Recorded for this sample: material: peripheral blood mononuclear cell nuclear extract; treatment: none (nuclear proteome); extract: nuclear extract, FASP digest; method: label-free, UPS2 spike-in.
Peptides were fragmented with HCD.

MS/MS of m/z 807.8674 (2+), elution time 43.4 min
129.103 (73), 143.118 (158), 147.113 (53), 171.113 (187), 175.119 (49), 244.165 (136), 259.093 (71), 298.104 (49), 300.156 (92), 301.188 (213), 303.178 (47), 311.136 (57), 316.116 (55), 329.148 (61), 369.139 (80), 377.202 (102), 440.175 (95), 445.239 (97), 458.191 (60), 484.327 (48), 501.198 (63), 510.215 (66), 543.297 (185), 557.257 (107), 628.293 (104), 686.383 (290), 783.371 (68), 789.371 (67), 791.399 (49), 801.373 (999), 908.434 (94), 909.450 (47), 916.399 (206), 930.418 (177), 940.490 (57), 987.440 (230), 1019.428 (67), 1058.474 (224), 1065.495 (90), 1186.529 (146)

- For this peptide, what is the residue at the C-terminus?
  K, lysine.

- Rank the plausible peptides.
    AVEEGAAADPGSDGSPGK: confident

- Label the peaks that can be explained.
  801.37: y9; 987.44: y11; 1058.47: y12; 301.19: y3; 916.40: y10; 171.11: b2; 143.12: a2; 1186.53: y14; 557.26: b6; 628.29: b7; 445.24: y5; 300.16: b3; 129.10: y1-H2O; 259.09: internal EE; 329.15: internal EGAA; 316.12: internal EEG; 147.11: y1; 298.10: internal EEG-H2O